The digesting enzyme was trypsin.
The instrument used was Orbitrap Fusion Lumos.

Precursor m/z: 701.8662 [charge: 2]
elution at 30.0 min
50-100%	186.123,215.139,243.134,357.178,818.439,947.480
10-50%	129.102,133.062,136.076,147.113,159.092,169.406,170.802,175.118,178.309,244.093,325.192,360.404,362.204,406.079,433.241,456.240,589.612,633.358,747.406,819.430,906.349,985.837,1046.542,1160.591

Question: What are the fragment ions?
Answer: 147.113 (y1 +K), 362.204 (y3 +NT), 433.241 (y4 +A), 633.358 (y6 +SL), 747.406 (y7 +N), 818.439 (y8 +A), 947.480 (y9 +E), 1046.542 (y10 +V), 1160.591 (y11 +N), 243.134 (b2 +IE), 357.178 (b3 +N), 129.102 (y1-H2O), 215.139 (a2), 244.093 (int(EN))

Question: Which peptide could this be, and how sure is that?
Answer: IENVEANSLANTK, secure, 99%